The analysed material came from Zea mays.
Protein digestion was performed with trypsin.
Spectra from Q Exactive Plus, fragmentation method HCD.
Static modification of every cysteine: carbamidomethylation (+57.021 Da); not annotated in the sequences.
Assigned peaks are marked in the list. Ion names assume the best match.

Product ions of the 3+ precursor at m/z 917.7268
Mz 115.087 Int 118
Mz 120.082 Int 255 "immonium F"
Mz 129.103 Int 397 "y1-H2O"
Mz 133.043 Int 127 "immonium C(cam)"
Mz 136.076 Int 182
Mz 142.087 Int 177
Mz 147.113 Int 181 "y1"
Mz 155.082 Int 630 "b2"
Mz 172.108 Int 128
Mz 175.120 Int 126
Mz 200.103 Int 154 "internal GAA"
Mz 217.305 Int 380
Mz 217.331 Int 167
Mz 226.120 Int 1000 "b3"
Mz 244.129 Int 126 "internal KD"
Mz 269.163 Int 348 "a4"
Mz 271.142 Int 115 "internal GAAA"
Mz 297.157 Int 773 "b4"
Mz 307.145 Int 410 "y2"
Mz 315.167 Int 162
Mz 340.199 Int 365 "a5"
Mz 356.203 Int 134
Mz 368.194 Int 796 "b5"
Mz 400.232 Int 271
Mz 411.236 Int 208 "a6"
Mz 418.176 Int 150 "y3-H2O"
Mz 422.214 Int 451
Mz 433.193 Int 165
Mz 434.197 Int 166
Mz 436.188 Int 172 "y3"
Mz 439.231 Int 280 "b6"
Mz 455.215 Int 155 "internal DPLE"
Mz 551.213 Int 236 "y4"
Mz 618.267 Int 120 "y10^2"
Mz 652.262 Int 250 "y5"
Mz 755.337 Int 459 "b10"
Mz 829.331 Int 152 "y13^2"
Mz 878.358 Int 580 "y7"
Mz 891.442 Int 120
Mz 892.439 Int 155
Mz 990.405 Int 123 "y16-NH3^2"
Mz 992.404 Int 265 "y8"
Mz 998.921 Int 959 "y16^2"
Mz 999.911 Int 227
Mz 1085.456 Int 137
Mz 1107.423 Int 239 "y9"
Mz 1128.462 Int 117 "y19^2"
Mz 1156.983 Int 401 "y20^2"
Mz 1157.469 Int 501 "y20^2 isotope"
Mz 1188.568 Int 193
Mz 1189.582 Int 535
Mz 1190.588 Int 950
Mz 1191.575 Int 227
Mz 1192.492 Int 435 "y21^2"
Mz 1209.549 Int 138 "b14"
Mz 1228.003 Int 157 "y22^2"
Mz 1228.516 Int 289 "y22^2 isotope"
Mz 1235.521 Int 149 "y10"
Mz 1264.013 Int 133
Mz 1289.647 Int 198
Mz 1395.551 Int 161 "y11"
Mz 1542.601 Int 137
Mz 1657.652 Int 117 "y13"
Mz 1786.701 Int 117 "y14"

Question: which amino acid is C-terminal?
Residue: lysine (K).

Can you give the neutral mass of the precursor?
2750.159 Da = 3 × (m/z − 1.00728).

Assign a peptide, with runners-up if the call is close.
PGAAAAGSGDPLEDFCKDNPETDECK
Probability: 99%

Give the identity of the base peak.
What appears at m/z 226.120 is b3, namely the first 3 residues (PGA), charge 1+.

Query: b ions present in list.
b2, b3, b4, b5, b6, b10 and b14.

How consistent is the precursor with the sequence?
The calculated m/z equals 917.7218; accordingly, the error equals +5.4 ppm.